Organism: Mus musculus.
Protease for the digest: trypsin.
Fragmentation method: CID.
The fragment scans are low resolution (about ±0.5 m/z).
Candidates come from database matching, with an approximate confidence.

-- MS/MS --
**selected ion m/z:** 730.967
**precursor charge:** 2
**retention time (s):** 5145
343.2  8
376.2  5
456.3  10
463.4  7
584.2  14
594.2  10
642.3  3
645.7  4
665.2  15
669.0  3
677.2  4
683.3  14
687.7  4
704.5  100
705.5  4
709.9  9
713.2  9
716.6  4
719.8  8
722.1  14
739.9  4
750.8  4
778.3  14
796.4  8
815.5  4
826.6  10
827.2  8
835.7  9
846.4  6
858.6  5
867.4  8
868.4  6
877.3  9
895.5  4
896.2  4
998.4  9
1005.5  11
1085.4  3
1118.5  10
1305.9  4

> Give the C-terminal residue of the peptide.
Lysine [K].

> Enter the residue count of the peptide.
The peptide is 9 residues long.

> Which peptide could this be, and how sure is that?
[TMT6plex]-LLQVIAMSK[TMT6plex]
P(correct): 99%

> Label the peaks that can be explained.
665.2 = y4, 778.3 = y5, 722.1 = p-H2O++, 683.3 = b4, 584.2 = b3, 1005.5 = y7, 1118.5 = y8, 456.3 = b2, 594.2 = y3, 877.3 = y6, 998.4 = b7, 867.4 = b6, 343.2 = b1, 796.4 = b5, 376.2 = y1, 1085.4 = b8